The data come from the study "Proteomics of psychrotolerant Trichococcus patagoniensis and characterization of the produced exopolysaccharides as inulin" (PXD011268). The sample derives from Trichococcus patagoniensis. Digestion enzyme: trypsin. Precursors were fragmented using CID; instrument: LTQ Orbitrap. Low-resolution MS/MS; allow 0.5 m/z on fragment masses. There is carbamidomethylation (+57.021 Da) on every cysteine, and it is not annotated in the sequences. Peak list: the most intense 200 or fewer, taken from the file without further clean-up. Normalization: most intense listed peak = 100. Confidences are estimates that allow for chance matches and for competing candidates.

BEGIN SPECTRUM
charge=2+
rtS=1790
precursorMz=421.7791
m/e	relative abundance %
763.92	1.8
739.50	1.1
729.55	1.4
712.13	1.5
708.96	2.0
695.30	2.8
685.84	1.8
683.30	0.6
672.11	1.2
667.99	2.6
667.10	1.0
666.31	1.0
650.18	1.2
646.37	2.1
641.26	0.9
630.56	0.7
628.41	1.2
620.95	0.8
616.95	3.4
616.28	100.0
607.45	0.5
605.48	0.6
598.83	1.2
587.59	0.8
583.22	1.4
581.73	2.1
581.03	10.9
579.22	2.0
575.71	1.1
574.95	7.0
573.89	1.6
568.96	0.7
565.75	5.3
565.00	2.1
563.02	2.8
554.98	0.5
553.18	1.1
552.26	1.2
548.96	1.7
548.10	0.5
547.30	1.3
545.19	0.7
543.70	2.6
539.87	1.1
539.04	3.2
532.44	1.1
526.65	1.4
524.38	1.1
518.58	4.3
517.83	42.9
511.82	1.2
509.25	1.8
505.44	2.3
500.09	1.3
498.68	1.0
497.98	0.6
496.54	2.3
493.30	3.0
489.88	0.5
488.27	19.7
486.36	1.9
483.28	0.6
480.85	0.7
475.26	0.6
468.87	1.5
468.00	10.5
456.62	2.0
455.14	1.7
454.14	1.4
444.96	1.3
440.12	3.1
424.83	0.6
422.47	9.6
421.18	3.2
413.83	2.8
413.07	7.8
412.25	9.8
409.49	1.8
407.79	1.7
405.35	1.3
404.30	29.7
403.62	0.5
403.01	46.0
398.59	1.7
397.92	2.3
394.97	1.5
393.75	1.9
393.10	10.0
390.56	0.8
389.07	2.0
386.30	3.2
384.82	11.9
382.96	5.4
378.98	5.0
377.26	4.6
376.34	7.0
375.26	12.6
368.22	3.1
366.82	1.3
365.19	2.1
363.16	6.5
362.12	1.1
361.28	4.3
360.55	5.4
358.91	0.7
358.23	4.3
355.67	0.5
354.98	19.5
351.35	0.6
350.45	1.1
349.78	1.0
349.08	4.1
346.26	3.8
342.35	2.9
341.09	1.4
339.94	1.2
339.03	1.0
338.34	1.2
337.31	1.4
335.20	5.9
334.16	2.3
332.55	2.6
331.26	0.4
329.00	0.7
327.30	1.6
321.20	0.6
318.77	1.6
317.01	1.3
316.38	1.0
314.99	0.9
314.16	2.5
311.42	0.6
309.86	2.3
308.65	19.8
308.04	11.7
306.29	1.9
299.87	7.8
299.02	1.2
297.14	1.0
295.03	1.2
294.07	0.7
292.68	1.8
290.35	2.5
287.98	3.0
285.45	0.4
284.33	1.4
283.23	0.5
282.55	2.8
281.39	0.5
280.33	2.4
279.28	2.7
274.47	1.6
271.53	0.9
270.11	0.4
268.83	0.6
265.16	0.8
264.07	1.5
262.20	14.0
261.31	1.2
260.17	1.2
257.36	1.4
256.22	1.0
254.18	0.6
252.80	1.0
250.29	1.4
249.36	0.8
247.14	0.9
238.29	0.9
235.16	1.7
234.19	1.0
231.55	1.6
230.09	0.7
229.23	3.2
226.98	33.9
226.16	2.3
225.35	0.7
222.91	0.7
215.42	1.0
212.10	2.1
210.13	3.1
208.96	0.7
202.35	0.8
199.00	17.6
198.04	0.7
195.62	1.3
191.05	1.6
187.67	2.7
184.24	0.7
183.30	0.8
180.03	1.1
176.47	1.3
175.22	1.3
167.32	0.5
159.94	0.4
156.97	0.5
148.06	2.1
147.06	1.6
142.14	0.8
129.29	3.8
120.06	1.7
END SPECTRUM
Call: IIQLLSR (99%)
Mods: none
Elemental formula: C38H71N11O10
Calculated monoisotopic mass: 841.5385 Da
Error: +6.1 ppm
Bond coverage: 4 of 6
From protein: Putative transcriptional regulator (C8U37_12018, A0A2T5ID83)
Residues: 22-28
Organism: Trichococcus patagoniensis
Order not shown by the fragments: S6-R7
Explained peaks: y5 (616.28); b2 (226.98); y5++ (308.65); y4 (488.27); b3 (354.98); a2 (199.00); y2 (262.20); y3 (375.26); b5 (581.03); b4 (468.00); b4 isotope (468.87)